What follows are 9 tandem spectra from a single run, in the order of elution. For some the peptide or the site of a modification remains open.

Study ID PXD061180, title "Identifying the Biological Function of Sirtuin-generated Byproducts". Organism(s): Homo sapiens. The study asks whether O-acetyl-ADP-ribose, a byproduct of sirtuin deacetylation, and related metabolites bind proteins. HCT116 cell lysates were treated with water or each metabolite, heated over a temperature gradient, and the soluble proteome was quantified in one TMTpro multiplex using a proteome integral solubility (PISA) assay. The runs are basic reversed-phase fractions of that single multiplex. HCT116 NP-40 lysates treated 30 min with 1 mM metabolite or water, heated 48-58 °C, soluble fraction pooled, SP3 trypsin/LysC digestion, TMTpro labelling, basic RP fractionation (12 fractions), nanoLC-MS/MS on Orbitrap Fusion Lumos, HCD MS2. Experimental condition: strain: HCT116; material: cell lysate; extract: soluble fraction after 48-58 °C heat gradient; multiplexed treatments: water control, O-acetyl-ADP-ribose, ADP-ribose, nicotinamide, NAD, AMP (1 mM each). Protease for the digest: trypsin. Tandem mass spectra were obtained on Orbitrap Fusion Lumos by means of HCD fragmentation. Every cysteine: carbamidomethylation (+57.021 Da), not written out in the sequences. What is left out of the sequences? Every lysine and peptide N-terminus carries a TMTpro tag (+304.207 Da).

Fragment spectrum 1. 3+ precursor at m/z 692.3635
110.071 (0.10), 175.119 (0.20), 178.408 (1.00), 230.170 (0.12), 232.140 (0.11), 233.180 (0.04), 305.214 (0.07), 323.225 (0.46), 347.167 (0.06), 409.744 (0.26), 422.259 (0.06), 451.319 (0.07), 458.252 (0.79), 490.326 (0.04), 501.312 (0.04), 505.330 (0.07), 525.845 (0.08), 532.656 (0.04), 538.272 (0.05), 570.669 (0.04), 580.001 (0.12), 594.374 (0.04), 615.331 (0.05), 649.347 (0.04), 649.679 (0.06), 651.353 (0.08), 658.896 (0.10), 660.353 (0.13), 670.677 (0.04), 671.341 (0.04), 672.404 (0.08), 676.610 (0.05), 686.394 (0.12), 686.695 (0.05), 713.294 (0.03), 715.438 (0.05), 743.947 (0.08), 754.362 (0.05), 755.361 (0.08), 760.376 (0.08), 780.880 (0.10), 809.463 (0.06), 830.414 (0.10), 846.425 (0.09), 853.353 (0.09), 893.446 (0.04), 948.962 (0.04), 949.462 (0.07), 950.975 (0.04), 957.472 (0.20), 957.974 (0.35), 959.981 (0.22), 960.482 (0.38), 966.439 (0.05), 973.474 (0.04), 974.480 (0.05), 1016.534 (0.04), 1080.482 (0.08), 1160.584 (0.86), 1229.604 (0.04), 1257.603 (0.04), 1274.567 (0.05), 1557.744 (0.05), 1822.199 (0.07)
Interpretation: GRPAGGN(deam)GSGLCGGGVLGAR
Estimated confidence: 85%
Modified residues: deamidation on N7; Calculated monoisotopic mass: 2074.0663 Da; Precursor mass error: +1.2 ppm; Share of listed intensity explained: 31%
Peak identities:
* 175.119 = y1
* 305.214 = tag ion
* 458.252 = b7++
* 501.312 = b2-NH3
* 615.331 = b11++
* 686.394 = y8
* 780.880 = b15++
* 830.414 = b16++
* 846.425 = y9
* 1016.534 = y11
* 1160.584 = y13
* 1257.603 = y14-H2O
* 1557.744 = y18

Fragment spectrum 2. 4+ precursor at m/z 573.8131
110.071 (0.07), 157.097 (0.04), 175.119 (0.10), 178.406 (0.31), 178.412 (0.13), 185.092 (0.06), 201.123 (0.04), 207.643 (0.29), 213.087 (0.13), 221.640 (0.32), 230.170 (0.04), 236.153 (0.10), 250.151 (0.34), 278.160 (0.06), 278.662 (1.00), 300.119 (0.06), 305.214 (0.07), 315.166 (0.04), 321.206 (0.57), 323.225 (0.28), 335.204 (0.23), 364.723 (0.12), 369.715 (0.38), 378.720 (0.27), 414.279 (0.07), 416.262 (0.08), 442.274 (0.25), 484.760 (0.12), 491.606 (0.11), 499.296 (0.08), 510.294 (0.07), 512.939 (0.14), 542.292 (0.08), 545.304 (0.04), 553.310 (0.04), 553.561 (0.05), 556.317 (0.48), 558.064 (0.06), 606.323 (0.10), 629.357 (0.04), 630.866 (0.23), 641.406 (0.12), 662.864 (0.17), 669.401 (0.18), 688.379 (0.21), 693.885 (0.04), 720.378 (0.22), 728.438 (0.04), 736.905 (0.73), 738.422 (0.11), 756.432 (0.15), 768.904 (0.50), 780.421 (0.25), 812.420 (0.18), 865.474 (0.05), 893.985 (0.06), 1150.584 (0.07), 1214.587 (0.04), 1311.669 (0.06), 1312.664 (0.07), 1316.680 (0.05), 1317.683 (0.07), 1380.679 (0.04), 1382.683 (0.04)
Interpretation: RLDTMAETNSISLNGPLR
Estimated confidence: 70%
Peak identities:
* 175.119 = y1
* 221.640 = y4++
* 278.662 = y5++
* 305.214 = tag ion
* 315.166 = internal-NSI
* 335.204 = y6++
* 369.715 = y7-H2O++
* 378.720 = y7++
* 442.274 = y4
* 556.317 = y5
* 669.401 = y6
* 738.422 = y7-H2O
* 756.432 = y7
* 768.904 = b11++
* 812.420 = b12++

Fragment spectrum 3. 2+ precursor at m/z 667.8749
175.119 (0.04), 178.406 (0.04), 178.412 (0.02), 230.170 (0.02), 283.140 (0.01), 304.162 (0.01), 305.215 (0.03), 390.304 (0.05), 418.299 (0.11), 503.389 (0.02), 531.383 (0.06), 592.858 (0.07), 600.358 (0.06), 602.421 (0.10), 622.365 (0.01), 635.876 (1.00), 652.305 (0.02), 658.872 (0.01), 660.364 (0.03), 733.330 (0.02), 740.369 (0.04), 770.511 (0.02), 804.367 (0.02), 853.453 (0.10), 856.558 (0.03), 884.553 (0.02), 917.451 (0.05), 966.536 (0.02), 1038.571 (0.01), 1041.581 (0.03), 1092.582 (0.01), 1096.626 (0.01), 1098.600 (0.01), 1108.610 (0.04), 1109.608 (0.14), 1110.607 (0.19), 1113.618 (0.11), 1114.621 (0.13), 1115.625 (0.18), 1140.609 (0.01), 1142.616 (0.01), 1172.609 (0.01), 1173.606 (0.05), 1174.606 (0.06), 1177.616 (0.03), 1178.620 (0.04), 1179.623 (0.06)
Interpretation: IIAPANM(ox)ER
Estimated confidence: 99%
Modified residues: oxidation on M7; Calculated monoisotopic mass: 1333.7349 Da; Precursor mass error: +0.3 ppm; Share of listed intensity explained: 55%
Peak identities:
* 175.119 = y1
* 304.162 = y2
* 305.215 = tag ion
* 390.304 = a1
* 418.299 = b1
* 503.389 = a2
* 531.383 = b2
* 602.421 = b3
* 635.876 = precursor-CH4SO++
* 658.872 = precursor-H2O++
* 733.330 = y6
* 740.369 = y7-CH4SO
* 770.511 = b5
* 804.367 = y7
* 853.453 = y8-CH4SO
* 856.558 = a6
* 884.553 = b6
* 917.451 = y8
* 1096.626 = b8-CH4SO
* 1142.616 = b8-H2O

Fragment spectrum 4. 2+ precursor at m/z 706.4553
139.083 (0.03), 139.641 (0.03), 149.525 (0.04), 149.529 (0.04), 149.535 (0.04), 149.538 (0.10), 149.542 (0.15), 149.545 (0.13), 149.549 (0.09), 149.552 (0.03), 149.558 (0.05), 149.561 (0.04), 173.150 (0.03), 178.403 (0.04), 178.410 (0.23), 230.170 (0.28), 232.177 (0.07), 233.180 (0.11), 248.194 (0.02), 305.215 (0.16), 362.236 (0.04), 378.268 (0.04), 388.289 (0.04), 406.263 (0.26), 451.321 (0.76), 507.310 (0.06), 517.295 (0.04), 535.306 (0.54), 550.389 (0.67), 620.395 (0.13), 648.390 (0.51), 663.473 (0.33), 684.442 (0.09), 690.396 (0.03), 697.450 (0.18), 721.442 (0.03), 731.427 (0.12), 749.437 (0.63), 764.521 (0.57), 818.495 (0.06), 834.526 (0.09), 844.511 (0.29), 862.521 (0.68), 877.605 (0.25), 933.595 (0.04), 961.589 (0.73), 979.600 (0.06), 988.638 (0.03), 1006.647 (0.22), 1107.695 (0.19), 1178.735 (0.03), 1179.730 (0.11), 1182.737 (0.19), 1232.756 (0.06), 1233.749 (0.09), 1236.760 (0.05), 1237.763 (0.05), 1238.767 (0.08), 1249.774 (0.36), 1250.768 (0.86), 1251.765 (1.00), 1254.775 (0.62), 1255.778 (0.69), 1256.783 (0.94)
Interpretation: TEITIVK
Estimated confidence: 99%
Modified residues: only the fixed ones; Calculated monoisotopic mass: 1410.8943 Da; Precursor mass error: +1.2 ppm; Share of listed intensity explained: 51%
Peak identities:
* 305.215 = tag ion
* 378.268 = a1
* 406.263 = b1
* 451.321 = y1
* 507.310 = a2
* 517.295 = b2-H2O
* 535.306 = b2
* 550.389 = y2
* 620.395 = a3
* 648.390 = b3
* 663.473 = y3
* 697.450 = precursor-H2O++
* 721.442 = a4
* 731.427 = b4-H2O
* 749.437 = b4
* 764.521 = y4
* 834.526 = a5
* 844.511 = b5-H2O
* 862.521 = b5
* 877.605 = y5
* 933.595 = a6
* 961.589 = b6
* 988.638 = y6-H2O
* 1006.647 = y6

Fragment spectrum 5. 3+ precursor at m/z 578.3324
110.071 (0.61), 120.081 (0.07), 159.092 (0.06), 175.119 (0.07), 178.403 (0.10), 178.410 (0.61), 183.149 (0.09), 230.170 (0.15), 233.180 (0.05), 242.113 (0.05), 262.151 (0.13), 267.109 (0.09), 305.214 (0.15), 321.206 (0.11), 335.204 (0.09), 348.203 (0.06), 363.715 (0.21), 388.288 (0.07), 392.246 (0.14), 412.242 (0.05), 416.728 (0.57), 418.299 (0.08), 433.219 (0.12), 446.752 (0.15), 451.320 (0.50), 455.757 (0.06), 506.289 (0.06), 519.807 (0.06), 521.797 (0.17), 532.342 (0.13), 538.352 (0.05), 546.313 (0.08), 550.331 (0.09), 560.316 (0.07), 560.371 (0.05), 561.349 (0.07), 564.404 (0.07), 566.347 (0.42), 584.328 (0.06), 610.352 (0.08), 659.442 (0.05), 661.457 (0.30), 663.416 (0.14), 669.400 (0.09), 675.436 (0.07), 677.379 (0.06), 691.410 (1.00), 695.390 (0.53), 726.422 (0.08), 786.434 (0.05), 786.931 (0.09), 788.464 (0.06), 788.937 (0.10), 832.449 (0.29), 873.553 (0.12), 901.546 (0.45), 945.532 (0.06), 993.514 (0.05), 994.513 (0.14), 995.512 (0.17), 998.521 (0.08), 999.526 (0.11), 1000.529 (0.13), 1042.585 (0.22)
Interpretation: SWLPLHEDK
Estimated confidence: 99%
Modified residues: only the fixed ones; Calculated monoisotopic mass: 1731.9805 Da; Precursor mass error: -3.0 ppm; Share of listed intensity explained: 58%
Peak identities:
* 110.071 = imm(H)
* 159.092 = imm(W)
* 267.109 = internal-HE
* 305.214 = tag ion
* 348.203 = y3++
* 392.246 = b1
* 416.728 = y4++
* 451.320 = y1
* 519.807 = b6++
* 521.797 = y6++
* 550.331 = a2
* 560.316 = b2-H2O
* 566.347 = y2
* 584.328 = b7++
* 663.416 = a3
* 677.379 = y3-H2O
* 691.410 = b3
* 695.390 = y3
* 788.464 = b4
* 832.449 = y4
* 873.553 = a5
* 901.546 = b5
* 945.532 = y5
* 1042.585 = y6

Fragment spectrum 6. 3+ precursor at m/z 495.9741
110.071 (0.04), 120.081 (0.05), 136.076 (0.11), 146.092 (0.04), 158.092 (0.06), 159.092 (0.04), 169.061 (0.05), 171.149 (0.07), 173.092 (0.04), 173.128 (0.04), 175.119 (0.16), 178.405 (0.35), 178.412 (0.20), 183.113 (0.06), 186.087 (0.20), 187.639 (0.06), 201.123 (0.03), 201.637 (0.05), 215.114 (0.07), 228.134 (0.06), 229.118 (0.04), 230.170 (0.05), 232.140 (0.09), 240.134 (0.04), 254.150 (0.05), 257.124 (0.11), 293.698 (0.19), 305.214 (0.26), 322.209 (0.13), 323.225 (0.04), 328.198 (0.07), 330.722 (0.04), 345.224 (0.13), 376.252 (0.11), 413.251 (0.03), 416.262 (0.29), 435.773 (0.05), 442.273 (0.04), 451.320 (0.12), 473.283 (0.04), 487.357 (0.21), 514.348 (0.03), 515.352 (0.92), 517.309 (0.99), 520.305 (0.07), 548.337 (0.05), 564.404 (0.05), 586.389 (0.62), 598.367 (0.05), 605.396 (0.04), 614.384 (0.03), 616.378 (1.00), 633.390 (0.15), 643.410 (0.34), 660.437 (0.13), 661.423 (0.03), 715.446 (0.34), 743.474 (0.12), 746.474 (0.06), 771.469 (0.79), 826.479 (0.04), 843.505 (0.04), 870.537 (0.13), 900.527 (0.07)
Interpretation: PIAGQVVTALGR
Estimated confidence: 99%
Modified residues: only the fixed ones; Calculated monoisotopic mass: 1484.9000 Da; Precursor mass error: +0.3 ppm; Share of listed intensity explained: 74%
Peak identities:
* 158.092 = y1-NH3
* 173.092 = internal-TA
* 173.128 = internal-VT-CO
* 175.119 = y1
* 183.113 = internal-VT-H2O
* 186.087 = internal-GQ
* 201.123 = internal-VT
* 215.114 = y2-NH3
* 228.134 = internal-QV
* 232.140 = y2
* 257.124 = internal-AGQ
* 305.214 = tag ion
* 328.198 = y3-NH3
* 345.224 = y3
* 413.251 = y8-H2O++
* 416.262 = y4
* 487.357 = a2
* 515.352 = b2
* 517.309 = y5
* 586.389 = b3
* 598.367 = y6-H2O
* 616.378 = y6
* 643.410 = b4
* 715.446 = y7
* 743.474 = a5
* 771.469 = b5
* 826.479 = y8-NH3
* 843.505 = y8
* 870.537 = b6
* 900.527 = y9

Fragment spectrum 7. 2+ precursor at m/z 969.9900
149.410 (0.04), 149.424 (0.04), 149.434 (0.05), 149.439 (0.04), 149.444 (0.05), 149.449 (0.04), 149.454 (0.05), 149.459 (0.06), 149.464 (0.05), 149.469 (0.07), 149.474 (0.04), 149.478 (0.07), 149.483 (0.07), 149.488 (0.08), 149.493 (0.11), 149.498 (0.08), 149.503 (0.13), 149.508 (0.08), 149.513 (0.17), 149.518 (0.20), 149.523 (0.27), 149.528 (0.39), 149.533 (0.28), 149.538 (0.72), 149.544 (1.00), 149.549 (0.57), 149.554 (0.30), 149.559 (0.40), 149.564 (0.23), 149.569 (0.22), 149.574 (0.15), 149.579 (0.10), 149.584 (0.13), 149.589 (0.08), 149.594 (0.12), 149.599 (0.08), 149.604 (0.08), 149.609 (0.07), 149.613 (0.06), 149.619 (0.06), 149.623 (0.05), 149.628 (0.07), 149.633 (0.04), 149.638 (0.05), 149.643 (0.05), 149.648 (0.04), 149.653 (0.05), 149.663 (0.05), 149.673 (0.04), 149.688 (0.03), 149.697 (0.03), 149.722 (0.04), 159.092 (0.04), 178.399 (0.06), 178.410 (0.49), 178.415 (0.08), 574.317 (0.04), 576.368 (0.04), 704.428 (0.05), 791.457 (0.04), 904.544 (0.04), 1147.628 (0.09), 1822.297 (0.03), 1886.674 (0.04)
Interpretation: SALQSINEWAAQTTD
Estimated confidence: 55%
Peak identities:
* 159.092 = imm(W)
* 576.368 = b3
* 704.428 = b4
* 791.457 = b5
* 904.544 = b6
* 1147.628 = b8

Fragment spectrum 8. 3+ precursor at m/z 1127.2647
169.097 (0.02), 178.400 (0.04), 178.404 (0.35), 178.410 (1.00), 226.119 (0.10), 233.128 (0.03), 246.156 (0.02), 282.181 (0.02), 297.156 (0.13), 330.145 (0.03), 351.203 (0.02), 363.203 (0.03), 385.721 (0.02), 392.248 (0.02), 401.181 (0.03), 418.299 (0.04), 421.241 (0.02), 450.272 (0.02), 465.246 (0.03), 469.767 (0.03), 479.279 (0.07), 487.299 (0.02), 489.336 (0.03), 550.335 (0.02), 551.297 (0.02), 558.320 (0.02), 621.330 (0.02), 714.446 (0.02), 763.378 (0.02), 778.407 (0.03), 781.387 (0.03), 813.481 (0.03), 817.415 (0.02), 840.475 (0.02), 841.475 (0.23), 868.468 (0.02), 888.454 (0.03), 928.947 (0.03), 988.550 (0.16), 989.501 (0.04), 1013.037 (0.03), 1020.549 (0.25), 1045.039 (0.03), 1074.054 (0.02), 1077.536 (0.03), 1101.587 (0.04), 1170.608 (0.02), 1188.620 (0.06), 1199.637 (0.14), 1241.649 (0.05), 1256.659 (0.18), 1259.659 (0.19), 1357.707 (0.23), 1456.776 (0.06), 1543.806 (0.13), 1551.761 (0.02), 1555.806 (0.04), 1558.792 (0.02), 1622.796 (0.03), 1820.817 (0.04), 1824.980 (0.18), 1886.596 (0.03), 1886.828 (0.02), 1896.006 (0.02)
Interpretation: SSPPPAPYSAPQAPALSVTGPITANSEQIAR
Estimated confidence: 99%
Modified residues: only the fixed ones; Calculated monoisotopic mass: 3378.7744 Da; Precursor mass error: -0.6 ppm; Share of listed intensity explained: 43%
Peak identities:
* 246.156 = y2
* 282.181 = internal-PAL
* 297.156 = internal-APQ
* 363.203 = internal-PPPA
* 392.248 = b1
* 465.246 = internal-PQAPA
* 479.279 = b2
* 487.299 = y4
* 558.320 = b3-H2O
* 813.481 = a6
* 817.415 = y7
* 841.475 = b6
* 888.454 = y8
* 989.501 = y9
* 1101.587 = b8
* 1170.608 = b9-H2O
* 1188.620 = b9
* 1199.637 = y11
* 1241.649 = b10-H2O
* 1256.659 = y12
* 1259.659 = b10
* 1357.707 = y13
* 1456.776 = y14
* 1543.806 = y15
* 1555.806 = b13
* 1824.980 = y18
* 1896.006 = y19

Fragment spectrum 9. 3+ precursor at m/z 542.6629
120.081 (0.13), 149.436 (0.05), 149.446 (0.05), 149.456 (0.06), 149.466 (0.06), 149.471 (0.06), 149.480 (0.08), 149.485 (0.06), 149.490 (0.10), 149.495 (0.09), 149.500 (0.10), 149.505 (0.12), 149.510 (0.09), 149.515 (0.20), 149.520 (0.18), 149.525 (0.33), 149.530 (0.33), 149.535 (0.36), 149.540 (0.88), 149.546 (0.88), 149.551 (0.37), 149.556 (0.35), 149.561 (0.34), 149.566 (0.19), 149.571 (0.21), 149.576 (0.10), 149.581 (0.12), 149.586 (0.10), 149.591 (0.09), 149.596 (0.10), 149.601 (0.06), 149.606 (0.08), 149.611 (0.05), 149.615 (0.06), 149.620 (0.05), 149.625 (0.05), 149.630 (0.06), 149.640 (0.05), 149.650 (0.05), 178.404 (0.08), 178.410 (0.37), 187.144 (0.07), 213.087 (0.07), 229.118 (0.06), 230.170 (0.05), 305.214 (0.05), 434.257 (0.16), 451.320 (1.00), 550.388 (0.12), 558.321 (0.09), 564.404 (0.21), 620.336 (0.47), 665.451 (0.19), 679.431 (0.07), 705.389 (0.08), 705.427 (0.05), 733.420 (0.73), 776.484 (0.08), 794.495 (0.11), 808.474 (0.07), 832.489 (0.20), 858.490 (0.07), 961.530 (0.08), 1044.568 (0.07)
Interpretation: EWLVETLK
Estimated confidence: 99%
Modified residues: only the fixed ones; Calculated monoisotopic mass: 1624.9685 Da; Precursor mass error: -1.0 ppm; Share of listed intensity explained: 30%
Peak identities:
* 305.214 = tag ion
* 434.257 = b1
* 451.320 = y1
* 564.404 = y2
* 620.336 = b2
* 665.451 = y3
* 705.427 = a3
* 733.420 = b3
* 776.484 = y4-H2O
* 794.495 = y4
* 832.489 = b4
* 961.530 = b5
* 1044.568 = b6-H2O